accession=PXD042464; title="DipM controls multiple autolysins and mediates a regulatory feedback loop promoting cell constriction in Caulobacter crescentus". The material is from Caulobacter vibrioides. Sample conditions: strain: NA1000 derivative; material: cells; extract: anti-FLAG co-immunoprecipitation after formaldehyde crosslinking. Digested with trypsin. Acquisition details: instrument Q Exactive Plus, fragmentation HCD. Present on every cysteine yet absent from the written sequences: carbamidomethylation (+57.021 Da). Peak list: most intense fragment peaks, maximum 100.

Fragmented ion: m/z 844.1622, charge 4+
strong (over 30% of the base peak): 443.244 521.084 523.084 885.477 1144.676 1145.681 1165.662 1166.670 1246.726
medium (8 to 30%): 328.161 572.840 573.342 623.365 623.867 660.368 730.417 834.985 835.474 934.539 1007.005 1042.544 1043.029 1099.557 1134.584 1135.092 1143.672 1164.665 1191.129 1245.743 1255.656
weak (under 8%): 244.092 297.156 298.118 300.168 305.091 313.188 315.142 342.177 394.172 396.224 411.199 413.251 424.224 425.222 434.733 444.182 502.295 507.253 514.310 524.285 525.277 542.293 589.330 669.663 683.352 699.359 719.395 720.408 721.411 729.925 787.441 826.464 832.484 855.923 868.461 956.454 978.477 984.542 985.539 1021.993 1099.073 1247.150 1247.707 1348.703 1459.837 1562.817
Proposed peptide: GCSSSAEWQLALAAQNHPAHAAMVPQASGAGIGK
Chance of being right: 90%
Modifications: only the fixed ones | Calculated mass: 3372.6092 Da | Explained intensity: 25% | Protein match: Acyl esterase protein (CCNA_00989, A0A0H3C6W3) | Protein positions: 149-182 | Observed mass: 3372.620 Da | Order not fixed by the main ion series: G1-S3, S4-Q9, L12-A13, A14-H17, P18-M23, P25-Q26, G29-K34
Annotated peaks: 297.156 [PQA internal], 305.091 [b3], 313.188 [QLA internal], 396.224 [VPQA internal], 434.733 [y10-NH3²⁺], 443.244 [y10²⁺], 502.295 [y6], 589.330 [y7], 660.368 [y8], 868.461 [y10-NH3], 885.477 [y10], 984.542 [y11], 985.539 [y11 M+1], 1007.005 [y21²⁺], 1099.073 [y23²⁺], 1134.584 [y24²⁺], 1135.092 [y24²⁺ M+1], 1191.129 [y25²⁺], 1562.817 [y17]
Probable co-eluting peptide: LNGGVTPLTLSSELKR/2 at m/z 842.98, with 342.177 [b4], 542.293 [b6], 832.484 [y7], 1143.672 [y10]